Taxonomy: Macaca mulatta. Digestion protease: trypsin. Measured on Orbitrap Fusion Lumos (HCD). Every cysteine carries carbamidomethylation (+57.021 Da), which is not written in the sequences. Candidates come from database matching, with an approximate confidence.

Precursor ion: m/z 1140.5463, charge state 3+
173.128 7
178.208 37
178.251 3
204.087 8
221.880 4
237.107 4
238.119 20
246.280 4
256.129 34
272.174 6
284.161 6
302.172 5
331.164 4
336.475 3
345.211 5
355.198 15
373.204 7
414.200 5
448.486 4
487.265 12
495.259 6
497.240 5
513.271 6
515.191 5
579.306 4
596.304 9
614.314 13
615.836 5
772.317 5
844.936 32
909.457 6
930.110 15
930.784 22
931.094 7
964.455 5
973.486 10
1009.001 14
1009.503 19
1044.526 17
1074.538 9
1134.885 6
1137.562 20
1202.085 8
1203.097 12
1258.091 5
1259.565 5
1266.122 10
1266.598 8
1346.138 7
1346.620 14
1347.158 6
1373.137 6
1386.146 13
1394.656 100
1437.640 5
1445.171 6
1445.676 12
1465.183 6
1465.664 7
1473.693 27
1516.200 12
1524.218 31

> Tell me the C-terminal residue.
The residue is arginine (R).

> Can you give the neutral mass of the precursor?
Using (m/z − 1.00728) × 3, the mass is 3418.617 Da.

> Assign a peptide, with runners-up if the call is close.
ATTVTGTPCQEWAAQEPHSHRIFTPETNPR, very strong, 99%

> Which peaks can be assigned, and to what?
y23++ (1394.656); b3-H2O (256.129); y14++ (844.936); y26++ (1524.218); y25++ (1473.693); y19++ (1137.562); y17++ 13C (1009.503); y18++ (1044.526); b4-H2O (355.198); y17++ (1009.001); y23-NH3++ (1386.146); b7-H2O (614.314); y4 (487.265); y24++ 13C (1445.676); y16++ (973.486); y21++ (1266.122); y20++ (1202.085); y22++ (1346.138); b4 (373.204); int TTV-H2O (284.161); y15++ (909.457); y24++ (1445.171); y25-NH3++ (1465.183); b6-H2O (513.271); parent-NH3+++ (1134.885); y2 (272.174); int PCQE (515.191); int TTV (302.172); a4 (345.211); y10++ (615.836)